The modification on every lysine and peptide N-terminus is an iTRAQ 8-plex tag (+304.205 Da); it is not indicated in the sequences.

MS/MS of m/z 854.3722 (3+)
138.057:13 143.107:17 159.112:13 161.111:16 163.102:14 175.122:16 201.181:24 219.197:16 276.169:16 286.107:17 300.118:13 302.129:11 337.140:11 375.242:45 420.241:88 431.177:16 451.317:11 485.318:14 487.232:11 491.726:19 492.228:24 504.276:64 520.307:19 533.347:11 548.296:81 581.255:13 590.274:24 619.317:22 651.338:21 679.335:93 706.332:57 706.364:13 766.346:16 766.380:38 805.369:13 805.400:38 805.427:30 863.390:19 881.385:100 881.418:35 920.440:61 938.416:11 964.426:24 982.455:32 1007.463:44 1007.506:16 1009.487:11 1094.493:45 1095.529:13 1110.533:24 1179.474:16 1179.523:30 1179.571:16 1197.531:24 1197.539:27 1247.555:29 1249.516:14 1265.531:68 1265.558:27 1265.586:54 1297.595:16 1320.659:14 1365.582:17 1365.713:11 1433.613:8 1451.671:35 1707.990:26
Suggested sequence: DQMSDTQSVGNSSDVSDEVTR (confidence 0.99)
Modifications: only the fixed ones
Elemental formula: C93[13C]7H165N30[15N]O45S
Precursor mass error: -21.6 ppm
Explained intensity: 58%
Bond coverage: 18 of 20
Observed mass: 2560.095 Da
Residues the ladder does not order: G10-N11, S16-D17
Explained peaks: 175.122 -> y1; 276.169 -> y2; 375.242 -> y3; 420.241 -> b1; 431.177 -> int(VSDE); 504.276 -> y4; 520.307 -> a2; 548.296 -> b2; 651.338 -> a3; 679.335 -> b3; 706.332 -> y6; 766.380 -> b4; 805.400 -> y7; 863.390 -> b5-18; 881.385 -> b5; 920.440 -> y8; 964.426 -> b6-18; 982.455 -> b6; 1007.463 -> y9; 1094.493 -> y10; 1179.523 -> b8-18; 1197.539 -> b8; 1247.555 -> y12-18; 1265.558 -> y12; 1451.671 -> y14

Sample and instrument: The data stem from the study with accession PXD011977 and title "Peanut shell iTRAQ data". Sample organism: Arachis hypogaea. Sample conditions: run type: fraction series; material: shell; extract: high-pH reversed-phase peptide fraction; itraq channels: mixed treatment conditions. The sample was digested using trypsin. Instrument for these spectra: TripleTOF 5600.